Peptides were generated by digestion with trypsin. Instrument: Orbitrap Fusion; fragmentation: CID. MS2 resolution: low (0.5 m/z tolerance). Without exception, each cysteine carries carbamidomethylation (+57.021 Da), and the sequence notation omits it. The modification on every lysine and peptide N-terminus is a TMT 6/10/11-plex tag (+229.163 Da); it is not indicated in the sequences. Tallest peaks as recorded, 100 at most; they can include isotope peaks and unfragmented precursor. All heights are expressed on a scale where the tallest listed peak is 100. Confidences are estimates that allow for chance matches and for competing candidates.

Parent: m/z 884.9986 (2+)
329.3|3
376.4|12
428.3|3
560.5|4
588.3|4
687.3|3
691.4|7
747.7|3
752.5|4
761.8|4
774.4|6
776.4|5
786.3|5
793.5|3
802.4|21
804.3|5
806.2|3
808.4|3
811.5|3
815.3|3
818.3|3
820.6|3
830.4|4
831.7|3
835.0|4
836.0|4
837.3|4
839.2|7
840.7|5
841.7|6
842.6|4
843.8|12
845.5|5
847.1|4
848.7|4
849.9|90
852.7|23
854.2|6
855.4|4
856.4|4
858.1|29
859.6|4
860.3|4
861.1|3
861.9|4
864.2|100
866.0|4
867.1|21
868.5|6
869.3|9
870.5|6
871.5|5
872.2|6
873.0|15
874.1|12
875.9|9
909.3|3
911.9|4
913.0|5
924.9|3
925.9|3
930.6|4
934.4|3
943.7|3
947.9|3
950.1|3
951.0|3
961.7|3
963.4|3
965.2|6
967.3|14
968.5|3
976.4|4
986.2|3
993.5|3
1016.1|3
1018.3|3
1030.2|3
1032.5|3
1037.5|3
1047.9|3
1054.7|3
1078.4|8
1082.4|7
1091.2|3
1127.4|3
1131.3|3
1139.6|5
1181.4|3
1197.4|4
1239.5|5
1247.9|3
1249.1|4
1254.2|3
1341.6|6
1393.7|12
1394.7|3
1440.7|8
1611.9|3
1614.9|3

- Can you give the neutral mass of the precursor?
  (m/z − 1.00728) × 2 = 1767.983 Da.

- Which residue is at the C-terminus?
  It is lysine (K).

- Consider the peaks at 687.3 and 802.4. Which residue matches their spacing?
  Difference 115.1, in line with aspartate (D) (residue mass 115.0).

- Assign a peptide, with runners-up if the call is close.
  * VVCVDYISLDK [very strong]

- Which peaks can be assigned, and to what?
  329.3: b1, 376.4: y1, 428.3: b2, 588.3: b3, 687.3: b4, 691.4: y4, 802.4: b5, 875.9: p-H2O²⁺, 967.3: y6, 968.5: y6 13C, 1078.4: b7, 1341.6: y9, 1393.7: b10, 1394.7: b10 13C, 1440.7: y10

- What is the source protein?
  AT-rich interactive domain-containing protein 4B (ARID4B, Q4LE39), residues 176 to 186.